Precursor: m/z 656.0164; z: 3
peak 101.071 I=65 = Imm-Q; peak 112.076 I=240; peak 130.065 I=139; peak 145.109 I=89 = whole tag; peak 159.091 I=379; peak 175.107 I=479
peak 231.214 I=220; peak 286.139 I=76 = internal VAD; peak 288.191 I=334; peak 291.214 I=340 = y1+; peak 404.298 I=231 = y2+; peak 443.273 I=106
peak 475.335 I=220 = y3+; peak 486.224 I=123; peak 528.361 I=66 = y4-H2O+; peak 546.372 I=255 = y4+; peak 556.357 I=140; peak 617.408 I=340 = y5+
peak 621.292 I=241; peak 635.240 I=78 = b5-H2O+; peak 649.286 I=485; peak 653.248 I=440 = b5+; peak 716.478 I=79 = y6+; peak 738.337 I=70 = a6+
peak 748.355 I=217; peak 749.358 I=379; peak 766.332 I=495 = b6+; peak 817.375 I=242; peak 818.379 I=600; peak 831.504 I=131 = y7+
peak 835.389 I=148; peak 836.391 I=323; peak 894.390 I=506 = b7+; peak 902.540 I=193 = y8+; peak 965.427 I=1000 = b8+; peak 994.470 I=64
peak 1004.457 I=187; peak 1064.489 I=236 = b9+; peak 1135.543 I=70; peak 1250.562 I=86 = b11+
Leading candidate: [iTRAQ4plex]-QC[Methylthio]SSGLQAVADVAAAIK[iTRAQ4plex] [0.99]
Molecular formula: C77[13C]6H144N22[15N]2O26S2
Precursor error: +0.3 ppm
Share of listed intensity explained: 49%
Cleavages seen: 12 of 16
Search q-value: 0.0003

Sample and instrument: Species in the dataset: Triticum aestivum and Triticum turgidum subsp. durum. Amylase/trypsin inhibitors (ATIs) were silenced in common wheat (Bobwhite, by RNAi) and durum wheat (Svevo, by CRISPR-Cas9 editing), and controls and silenced lines were compared by several LC-MS/MS quantitation approaches. In this iTRAQ dataset each durum or common wheat repetition combined the control cultivar (two channels) and one silenced line (two channels) in a 4-plex, fractionated into 12 high-pH fractions. Sample details: material: wholemeal flour (grain); extract: total extractable protein (50% 1-propanol, Tris-HCl, DTT), tryptic peptides; itraq mix: control cultivar (114, 116) and ATI-silenced line (115, 117). Cleavage enzyme: trypsin. Measurements were performed with Q Exactive HF as the instrument.